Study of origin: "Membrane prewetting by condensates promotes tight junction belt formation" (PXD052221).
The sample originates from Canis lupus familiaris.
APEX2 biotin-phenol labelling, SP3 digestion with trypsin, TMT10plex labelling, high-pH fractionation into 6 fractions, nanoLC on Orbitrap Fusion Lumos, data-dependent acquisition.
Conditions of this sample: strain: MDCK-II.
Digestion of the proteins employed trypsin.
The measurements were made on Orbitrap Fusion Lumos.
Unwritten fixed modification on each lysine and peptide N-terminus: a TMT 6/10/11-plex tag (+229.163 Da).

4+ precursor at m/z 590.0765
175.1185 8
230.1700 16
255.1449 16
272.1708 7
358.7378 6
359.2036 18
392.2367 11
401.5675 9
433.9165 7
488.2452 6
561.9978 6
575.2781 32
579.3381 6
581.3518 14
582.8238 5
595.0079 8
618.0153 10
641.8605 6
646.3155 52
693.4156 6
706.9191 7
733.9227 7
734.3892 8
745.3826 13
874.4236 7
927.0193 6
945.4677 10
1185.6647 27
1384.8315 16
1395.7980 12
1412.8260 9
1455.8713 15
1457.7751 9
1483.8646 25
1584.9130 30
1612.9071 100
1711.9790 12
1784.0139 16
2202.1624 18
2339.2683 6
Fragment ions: 175.1185: y(1); 230.1700: cleaved tag; 255.1449: y(2)-NH3; 272.1708: y(2); 358.7378: b(2)++; 359.2036: y(3); 401.5675: b(6)+++; 433.9165: b(7)+++; 488.2452: y(4); 575.2781: y(5); 595.0079: b(12)+++; 641.8605: b(7)-NH3++; 646.3155: y(6); 706.9191: b(8)++; 733.9227: b(9)-NH3++; 745.3826: y(7); 874.4236: y(8); 927.0193: b(13)-NH3++; 945.4677: y(9); 1185.6647: b(6)-NH3; 1384.8315: a(8); 1395.7980: b(8)-NH3; 1412.8260: b(8); 1455.8713: a(9); 1483.8646: b(9); 1584.9130: a(10); 1612.9071: b(10); 1711.9790: b(11)
Peptide call: KENSREPLAEVASESPR (near certain)
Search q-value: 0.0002; Measured neutral mass: 2356.277 Da